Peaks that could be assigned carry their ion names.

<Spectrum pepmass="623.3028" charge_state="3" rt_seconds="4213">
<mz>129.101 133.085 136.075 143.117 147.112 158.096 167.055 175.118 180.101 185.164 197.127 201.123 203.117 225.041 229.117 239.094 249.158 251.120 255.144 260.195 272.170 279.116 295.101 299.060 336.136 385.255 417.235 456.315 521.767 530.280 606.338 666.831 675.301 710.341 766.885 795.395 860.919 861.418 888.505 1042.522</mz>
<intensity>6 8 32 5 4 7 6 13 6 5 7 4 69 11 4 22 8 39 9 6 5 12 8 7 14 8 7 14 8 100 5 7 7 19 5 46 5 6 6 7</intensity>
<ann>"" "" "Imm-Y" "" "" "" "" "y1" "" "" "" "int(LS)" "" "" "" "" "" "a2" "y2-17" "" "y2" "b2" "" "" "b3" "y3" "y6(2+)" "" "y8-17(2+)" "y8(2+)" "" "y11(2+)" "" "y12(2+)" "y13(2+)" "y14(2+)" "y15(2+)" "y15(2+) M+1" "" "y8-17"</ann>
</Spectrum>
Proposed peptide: FMGLSSADPERYELPR
Estimated confidence: 0.99
Mods: none | Formula: C82H126N22O26S | Share of listed intensity explained: 61% | Backbone bonds with an ion: 10 of 15 | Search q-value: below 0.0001 | Protein match: Type 2 DNA topoisomerase 6 subunit A (top6A, A0A0K2GCU4) | Order taken from the database: S6-D8, P9-E10, R11-E13

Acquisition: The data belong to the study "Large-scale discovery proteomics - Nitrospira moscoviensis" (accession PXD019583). This one is from Nitrospira moscoviensis. Experimental condition: run type: fraction series; strain: M-1; genome: NZ_CP011801.1; material: cells; medium: NOB mineral salts medium with nitrite; setting: membrane bioreactor, steady state; extract: soluble protein fraction, high pH reversed-phase fractionated; fraction: high pH fraction 6. Protease: trypsin. Instrument for these spectra: Q Exactive.